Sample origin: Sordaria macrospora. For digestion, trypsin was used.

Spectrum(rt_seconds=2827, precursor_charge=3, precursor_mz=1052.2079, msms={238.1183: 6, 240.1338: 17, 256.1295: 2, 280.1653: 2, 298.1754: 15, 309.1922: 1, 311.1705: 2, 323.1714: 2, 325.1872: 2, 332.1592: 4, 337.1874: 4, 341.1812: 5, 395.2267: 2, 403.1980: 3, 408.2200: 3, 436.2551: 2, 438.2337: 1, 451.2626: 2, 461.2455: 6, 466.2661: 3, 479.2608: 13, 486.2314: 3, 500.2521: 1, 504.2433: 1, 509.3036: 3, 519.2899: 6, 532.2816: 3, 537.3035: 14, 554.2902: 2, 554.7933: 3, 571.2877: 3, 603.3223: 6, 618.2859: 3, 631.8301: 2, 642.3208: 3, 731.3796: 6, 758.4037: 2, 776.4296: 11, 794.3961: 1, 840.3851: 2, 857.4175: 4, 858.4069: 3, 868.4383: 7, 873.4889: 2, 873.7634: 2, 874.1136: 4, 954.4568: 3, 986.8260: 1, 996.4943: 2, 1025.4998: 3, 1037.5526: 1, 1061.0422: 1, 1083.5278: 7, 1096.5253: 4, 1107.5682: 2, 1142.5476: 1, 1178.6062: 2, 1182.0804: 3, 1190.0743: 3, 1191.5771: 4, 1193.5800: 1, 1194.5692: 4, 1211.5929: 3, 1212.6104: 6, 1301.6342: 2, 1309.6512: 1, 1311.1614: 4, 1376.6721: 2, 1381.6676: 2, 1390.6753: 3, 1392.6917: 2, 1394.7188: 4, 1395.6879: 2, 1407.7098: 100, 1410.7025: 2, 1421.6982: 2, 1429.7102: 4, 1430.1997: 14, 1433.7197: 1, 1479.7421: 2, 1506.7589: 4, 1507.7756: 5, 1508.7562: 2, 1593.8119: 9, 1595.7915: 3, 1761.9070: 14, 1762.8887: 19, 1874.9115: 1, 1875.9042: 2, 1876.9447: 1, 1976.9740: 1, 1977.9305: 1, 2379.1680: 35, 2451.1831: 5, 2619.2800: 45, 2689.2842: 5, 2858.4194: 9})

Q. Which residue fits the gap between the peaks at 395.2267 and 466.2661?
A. The spacing comes out at 71.0394. That corresponds to alanine (A), residue mass 71.0371.

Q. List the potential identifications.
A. {"TPVPAAPAAPYAATNPASVPVQSQHQAAGQTR": "firm, 99%"}

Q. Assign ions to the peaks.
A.
ion	m/z
y13+	1407.7098
y23+	2379.1680
PAA internal	240.1338
b3+	298.1754
b6+	537.3035
y17+	1761.9070
PAAPAA internal	479.2608
b9+	776.4296
y15+	1593.8119
y10+	1083.5278
y8+	868.4383
y6+	603.3223
PAS-H2O internal	238.1183
y7+	731.3796
b6-H2O+	519.2899
b25++	1212.6104
y4+	461.2455
y14+	1506.7589
PAAP internal	337.1874
y11-NH3+	1194.5692
APY internal	332.1592
y13-NH3+	1390.6753
y5+	532.2816
y11+	1211.5929
a6+	509.3036
PAAPA internal	408.2200
PAAPYA internal	571.2877
y23++	1190.0743
b5+	466.2661
PYAATN internal	618.2859
AAPY internal	403.1980
PVPAA internal	436.2551
y9+	996.4943
PVQ internal	325.1872
PAS internal	256.1295
b15-NH3+	1376.6721
b3-H2O+	280.1653
b10+	873.4889
AAPA internal	311.1705
b12+	1107.5682
b4+	395.2267
b13+	1178.6062
PAAPY internal	500.2521
y26++	1309.6512
y11-H2O+	1193.5800
y19+	1976.9740
PYAAT internal	504.2433

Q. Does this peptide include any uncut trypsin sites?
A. Count: 0.